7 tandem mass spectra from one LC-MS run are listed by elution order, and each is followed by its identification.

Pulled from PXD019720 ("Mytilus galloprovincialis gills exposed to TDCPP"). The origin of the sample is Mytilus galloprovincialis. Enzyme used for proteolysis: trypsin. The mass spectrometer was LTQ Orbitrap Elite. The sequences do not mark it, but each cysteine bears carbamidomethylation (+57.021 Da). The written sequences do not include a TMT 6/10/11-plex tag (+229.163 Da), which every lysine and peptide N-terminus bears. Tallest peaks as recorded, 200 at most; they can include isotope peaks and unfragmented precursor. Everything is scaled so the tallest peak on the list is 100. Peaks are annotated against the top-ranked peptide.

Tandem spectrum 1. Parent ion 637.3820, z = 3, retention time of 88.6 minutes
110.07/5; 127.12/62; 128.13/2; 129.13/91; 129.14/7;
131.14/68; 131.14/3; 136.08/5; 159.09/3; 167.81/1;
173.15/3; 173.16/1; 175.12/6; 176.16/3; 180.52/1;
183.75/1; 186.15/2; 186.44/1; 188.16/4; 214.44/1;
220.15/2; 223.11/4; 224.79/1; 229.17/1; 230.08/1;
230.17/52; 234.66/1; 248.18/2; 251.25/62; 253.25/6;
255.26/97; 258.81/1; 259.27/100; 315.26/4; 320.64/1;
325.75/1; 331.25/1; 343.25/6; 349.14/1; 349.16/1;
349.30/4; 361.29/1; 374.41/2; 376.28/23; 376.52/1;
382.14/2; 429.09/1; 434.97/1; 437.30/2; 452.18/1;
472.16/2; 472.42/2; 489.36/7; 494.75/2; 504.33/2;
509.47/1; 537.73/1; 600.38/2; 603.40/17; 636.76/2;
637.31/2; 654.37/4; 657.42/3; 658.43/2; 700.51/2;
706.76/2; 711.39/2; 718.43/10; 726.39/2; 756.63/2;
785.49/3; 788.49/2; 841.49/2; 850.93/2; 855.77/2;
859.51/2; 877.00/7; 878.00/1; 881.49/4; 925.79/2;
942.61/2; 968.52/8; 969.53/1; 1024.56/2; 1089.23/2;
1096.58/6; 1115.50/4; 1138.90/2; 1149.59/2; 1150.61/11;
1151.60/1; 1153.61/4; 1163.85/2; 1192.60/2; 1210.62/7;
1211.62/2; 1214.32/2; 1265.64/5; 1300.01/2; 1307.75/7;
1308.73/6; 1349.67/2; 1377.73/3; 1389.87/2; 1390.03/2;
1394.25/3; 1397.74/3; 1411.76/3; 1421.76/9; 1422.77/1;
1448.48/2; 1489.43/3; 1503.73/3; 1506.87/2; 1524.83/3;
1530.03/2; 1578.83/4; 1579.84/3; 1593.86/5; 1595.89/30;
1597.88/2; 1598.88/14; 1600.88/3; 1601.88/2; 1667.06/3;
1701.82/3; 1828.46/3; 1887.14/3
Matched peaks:
376.28 → y1 +K
489.36 → y2 +I
603.40 → y3 +N
718.43 → y4 +D
881.49 → y5 +Y
968.52 → y6 +S
1096.58 → y8 +GA
1210.62 → y9 +N
343.25 → b1 +L
700.51 → b2 +K
942.61 → b5 +NGA
1307.75 → b8 +SYD
654.37 → b8++
1421.76 → b9 +N
711.39 → b9++
1192.60 → y9-H2O
315.26 → a1
136.08 → imm Y
230.17 → intact tag
127.12 → reporter
128.13 → reporter
129.13 → reporter
129.14 → reporter
131.14 → reporter
131.14 → reporter
969.53 → y6 isotope
1211.62 → y9 isotope
1422.77 → b9 isotope
Proposed peptides:
  LKNGASYDNIK - almost certain
Modified residues: only the fixed ones
Monoisotopic mass: 1909.1241 Da
Mass error: +0.0 ppm
Backbone bonds with an ion: 9 of 10

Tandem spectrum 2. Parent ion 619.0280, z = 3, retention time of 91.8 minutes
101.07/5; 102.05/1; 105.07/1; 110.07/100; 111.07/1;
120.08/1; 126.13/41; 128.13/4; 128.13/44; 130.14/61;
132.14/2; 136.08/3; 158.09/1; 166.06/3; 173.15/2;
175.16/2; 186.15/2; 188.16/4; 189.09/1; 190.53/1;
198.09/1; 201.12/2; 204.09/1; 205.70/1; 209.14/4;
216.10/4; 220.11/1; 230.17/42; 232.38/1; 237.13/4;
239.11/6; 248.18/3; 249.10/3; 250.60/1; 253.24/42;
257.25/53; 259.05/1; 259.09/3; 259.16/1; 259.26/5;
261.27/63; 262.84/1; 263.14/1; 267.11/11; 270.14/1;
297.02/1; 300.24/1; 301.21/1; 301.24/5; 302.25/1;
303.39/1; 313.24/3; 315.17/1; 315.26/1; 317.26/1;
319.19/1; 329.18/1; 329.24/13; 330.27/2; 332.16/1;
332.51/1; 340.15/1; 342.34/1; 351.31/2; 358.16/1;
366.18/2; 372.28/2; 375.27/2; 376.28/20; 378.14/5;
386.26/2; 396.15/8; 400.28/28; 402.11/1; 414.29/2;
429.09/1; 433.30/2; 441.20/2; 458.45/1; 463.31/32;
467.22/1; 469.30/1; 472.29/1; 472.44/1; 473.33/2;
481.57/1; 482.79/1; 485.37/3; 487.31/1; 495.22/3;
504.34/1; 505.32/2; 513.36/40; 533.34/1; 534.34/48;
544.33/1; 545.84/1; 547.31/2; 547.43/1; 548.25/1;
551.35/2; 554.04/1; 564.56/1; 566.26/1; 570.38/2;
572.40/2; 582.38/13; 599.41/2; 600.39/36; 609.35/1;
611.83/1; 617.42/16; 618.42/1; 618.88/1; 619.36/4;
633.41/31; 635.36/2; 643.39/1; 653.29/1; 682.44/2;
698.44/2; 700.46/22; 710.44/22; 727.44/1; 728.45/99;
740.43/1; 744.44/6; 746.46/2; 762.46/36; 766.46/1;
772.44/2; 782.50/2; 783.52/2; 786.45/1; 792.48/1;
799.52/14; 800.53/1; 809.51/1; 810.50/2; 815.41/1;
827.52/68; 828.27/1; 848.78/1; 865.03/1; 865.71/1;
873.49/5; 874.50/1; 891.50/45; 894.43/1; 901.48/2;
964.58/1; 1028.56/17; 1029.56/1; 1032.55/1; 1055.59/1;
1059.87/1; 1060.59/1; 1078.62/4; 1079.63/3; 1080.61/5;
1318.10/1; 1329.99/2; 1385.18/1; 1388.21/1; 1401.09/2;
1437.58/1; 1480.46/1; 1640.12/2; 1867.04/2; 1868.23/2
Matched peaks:
376.28 → y1 +K
463.31 → y2 +S
534.34 → y3 +A
633.41 → y4 +V
762.46 → y5 +E
891.50 → y6 +E
1028.56 → y7 +H
329.24 → b1 +V
400.28 → b2 +A
513.36 → b3 +I
600.39 → b4 +S
728.45 → b5 +Q
827.52 → b6 +V
964.58 → b7 +H
482.79 → b7++
547.31 → b8++ +E
611.83 → b9++ +E
744.44 → y5-H2O
873.49 → y6-H2O
582.38 → b4-H2O
710.44 → b5-H2O
809.51 → b6-H2O
810.50 → b6-NH3
301.24 → a1
372.28 → a2
485.37 → a3
572.40 → a4
700.46 → a5
799.52 → a6
198.09 → SQ-H2O internal
201.12 → IS internal
209.14 → VH-CO internal
216.10 → SQ internal
237.13 → VH internal
239.11 → HE-CO internal
249.10 → HE-H2O internal
259.09 → EE internal
267.11 → HE internal
315.17 → SQV internal
329.18 → ISQ internal
340.15 → EEV-H2O internal
358.16 → EEV internal
366.18 → VHE internal
378.14 → HEE-H2O internal
396.15 → HEE internal
495.22 → VHEE internal
101.07 → imm Q
102.05 → imm E
110.07 → imm H
230.17 → intact tag
126.13 → reporter
128.13 → reporter
128.13 → reporter
130.14 → reporter
302.25 → a1 isotope
800.53 → a6 isotope
874.50 → y6-H2O isotope
1029.56 → y7 isotope
Proposed peptides:
  VAISQVHEEVASK - almost certain
Modified residues: only the fixed ones
Monoisotopic mass: 1854.0617 Da
Mass error: +0.3 ppm
Backbone bonds with an ion: 12 of 12

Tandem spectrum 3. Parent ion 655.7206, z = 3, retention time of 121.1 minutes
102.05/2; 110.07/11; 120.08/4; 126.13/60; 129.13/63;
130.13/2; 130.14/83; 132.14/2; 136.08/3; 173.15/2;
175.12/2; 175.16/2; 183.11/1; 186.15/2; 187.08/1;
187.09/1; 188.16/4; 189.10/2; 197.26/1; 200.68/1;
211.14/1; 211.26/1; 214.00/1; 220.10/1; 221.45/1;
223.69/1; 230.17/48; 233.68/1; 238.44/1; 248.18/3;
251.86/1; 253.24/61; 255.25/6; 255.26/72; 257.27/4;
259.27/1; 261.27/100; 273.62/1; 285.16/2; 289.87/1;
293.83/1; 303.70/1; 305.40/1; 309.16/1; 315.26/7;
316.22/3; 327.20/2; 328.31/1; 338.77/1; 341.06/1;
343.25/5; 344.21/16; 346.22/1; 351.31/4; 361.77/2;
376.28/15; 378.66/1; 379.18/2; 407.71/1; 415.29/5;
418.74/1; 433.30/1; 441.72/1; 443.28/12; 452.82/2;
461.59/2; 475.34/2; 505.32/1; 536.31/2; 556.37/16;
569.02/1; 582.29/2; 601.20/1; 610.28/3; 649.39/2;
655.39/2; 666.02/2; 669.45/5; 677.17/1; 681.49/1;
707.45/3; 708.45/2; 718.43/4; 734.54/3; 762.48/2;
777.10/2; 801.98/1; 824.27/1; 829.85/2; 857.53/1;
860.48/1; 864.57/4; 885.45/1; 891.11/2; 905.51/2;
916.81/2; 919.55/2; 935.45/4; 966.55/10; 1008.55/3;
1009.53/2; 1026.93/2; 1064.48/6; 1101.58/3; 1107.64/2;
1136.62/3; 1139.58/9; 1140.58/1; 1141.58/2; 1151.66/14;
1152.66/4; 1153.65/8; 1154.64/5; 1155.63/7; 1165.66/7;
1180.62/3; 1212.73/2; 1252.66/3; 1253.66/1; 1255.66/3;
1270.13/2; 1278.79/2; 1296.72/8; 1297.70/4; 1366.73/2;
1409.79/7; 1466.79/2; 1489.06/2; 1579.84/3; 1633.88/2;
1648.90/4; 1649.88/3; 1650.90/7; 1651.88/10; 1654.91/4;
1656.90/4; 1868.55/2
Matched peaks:
376.28 → y1 +K
864.57 → y3 +MK
1165.66 → y6 +GED
1409.79 → y8 +IM
344.21 → b1 +N
443.28 → b2 +V
556.37 → b3 +I
669.45 → b4 +I
1101.58 → b8
316.22 → a1
415.29 → a2
102.05 → imm E
230.17 → intact tag
126.13 → reporter
129.13 → reporter
130.13 → reporter
130.14 → reporter
Proposed peptides:
  NVIIMGEDMKK - almost certain
Modified residues: only the fixed ones
Monoisotopic mass: 1964.1407 Da
Mass error: -0.4 ppm
Backbone bonds with an ion: 7 of 10

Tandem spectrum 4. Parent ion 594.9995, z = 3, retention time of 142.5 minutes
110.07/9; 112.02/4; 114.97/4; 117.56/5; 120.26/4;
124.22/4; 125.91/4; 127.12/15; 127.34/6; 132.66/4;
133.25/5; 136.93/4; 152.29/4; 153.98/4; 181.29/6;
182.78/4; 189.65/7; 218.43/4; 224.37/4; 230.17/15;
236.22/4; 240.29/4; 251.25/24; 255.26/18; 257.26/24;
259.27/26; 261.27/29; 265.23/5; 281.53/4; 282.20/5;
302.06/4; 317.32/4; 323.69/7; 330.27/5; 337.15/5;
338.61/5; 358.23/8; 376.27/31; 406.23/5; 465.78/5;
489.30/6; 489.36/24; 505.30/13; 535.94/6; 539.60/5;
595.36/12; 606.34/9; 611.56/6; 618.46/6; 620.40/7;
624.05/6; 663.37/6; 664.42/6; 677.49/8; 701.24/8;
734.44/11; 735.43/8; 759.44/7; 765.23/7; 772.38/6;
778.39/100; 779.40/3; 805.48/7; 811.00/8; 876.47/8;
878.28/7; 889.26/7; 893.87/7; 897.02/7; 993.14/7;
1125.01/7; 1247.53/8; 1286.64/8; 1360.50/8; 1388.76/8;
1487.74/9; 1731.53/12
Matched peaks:
376.27 → y1 +K
489.36 → y2 +I
620.40 → y3 +M
734.44 → y4 +N
805.48 → y5 +A
358.23 → b2 +GA
505.30 → b3 +F
606.34 → b4 +T
663.37 → b5 +G
778.39 → b6 +D
230.17 → intact tag
127.12 → reporter
779.40 → b6 isotope
Proposed peptides:
  GAFTGDISANMIK - almost certain
Modified residues: only the fixed ones
Monoisotopic mass: 1781.9752 Da
Mass error: +0.9 ppm
Backbone bonds with an ion: 10 of 12

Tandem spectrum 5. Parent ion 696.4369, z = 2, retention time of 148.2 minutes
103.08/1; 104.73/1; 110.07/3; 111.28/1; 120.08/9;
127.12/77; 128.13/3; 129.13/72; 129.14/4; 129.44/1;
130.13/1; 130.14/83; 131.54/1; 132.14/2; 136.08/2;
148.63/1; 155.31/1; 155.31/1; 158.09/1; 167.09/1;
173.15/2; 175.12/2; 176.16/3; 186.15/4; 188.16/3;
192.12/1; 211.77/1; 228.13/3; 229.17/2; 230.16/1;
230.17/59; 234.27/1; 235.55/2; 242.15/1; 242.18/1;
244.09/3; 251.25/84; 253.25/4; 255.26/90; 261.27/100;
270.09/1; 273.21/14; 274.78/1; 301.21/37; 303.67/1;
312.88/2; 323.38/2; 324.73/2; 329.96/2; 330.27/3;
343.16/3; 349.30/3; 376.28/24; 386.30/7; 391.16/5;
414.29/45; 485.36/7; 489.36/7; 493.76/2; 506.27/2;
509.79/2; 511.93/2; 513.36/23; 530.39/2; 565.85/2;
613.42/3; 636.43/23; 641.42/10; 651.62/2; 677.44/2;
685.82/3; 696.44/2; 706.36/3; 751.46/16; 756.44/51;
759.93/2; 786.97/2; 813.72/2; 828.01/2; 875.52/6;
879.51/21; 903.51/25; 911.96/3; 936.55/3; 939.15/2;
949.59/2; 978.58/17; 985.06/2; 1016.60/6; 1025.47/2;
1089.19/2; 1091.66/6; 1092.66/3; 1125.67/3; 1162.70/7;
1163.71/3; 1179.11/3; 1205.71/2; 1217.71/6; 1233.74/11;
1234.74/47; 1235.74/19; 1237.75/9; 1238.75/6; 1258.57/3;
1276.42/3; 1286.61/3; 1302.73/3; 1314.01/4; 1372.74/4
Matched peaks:
376.28 → y1 +K
489.36 → y2 +I
636.43 → y3 +F
751.46 → y4 +D
879.51 → y5 +Q
978.58 → y6 +V
1091.66 → y7 +L
301.21 → b1 +A
414.29 → b2 +L
513.36 → b3 +V
641.42 → b4 +Q
756.44 → b5 +D
903.51 → b6 +F
1016.60 → b7 +I
273.21 → a1
386.30 → a2
485.36 → a3
613.42 → a4
875.52 → a6
696.44 → precursor++
343.16 → VQD internal
391.16 → QDF internal
120.08 → imm F
230.17 → intact tag
127.12 → reporter
128.13 → reporter
129.13 → reporter
129.14 → reporter
130.13 → reporter
130.14 → reporter
Proposed peptides:
  ALVQDFIK - almost certain
Modified residues: only the fixed ones
Monoisotopic mass: 1390.8590 Da
Mass error: +0.2 ppm
Backbone bonds with an ion: 7 of 7

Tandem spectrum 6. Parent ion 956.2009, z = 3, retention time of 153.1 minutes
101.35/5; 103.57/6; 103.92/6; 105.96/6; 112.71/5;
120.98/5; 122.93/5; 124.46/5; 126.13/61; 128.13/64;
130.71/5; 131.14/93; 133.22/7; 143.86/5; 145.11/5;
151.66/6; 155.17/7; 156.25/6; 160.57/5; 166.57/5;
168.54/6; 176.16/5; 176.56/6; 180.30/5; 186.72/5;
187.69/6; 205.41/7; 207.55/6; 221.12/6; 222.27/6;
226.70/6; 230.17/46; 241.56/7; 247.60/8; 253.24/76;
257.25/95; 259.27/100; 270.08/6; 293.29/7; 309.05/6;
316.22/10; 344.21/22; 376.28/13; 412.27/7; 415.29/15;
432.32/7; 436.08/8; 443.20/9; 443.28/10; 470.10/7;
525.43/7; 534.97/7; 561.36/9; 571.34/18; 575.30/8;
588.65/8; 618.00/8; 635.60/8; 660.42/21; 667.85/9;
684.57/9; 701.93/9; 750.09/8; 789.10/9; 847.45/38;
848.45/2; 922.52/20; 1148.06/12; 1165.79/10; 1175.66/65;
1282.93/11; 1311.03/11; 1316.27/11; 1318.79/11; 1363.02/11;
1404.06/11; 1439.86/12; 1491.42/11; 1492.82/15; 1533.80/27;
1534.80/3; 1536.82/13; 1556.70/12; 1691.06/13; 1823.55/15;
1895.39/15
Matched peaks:
376.28 → y1 +K
561.36 → y3 +NA
660.42 → y4 +V
922.52 → y6 +FD
1175.66 → y9 +PGV
344.21 → b1 +N
443.28 → b2 +V
571.34 → b3 +Q
847.45 → b5 +FE
316.22 → a1
415.29 → a2
230.17 → intact tag
126.13 → reporter
128.13 → reporter
131.14 → reporter
848.45 → b5 isotope
Proposed peptides:
  NVQFEITGTKDPGVFDVNAK - highly likely
Modified residues: only the fixed ones
Monoisotopic mass: 2865.5845 Da
Mass error: -1.3 ppm
Backbone bonds with an ion: 9 of 19

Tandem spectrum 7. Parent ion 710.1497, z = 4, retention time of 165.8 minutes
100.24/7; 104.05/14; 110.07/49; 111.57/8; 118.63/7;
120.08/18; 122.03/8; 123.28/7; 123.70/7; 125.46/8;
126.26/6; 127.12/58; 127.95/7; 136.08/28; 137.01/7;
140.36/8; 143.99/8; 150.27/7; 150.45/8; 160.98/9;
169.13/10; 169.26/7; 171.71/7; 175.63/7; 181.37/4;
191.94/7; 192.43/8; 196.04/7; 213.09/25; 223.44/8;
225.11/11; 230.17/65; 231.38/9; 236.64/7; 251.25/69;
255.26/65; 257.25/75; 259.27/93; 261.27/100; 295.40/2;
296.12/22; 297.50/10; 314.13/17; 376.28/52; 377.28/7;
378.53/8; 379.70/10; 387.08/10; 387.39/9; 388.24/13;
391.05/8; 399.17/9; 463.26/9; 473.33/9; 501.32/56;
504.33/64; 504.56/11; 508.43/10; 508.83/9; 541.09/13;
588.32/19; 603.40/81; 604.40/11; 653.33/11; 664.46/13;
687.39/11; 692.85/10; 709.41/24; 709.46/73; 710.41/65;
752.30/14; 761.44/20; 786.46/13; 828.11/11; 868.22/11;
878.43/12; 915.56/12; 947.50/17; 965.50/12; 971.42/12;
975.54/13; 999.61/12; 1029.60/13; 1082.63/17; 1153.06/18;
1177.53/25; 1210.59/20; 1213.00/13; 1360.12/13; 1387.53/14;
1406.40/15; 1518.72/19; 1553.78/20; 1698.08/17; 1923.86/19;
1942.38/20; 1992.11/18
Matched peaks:
376.28 → y1 +K
504.33 → y2 +Q
603.40 → y3 +V
1029.60 → y7
388.24 → b2 +AS
501.32 → b3 +I
761.44 → b5 +PY
975.54 → b7 +VD
473.33 → a3
296.12 → PDT-H2O internal
314.13 → PDT internal
588.32 → DKD internal
687.39 → VDKD internal
104.05 → imm M
136.08 → imm Y
230.17 → intact tag
127.12 → reporter
377.28 → y1 isotope
604.40 → y3 isotope
Proposed peptides:
  ASIPYVDKDMMVPDTIVQK - highly likely
Modified residues: only the fixed ones
Monoisotopic mass: 2836.5687 Da
Mass error: +0.3 ppm
Backbone bonds with an ion: 8 of 18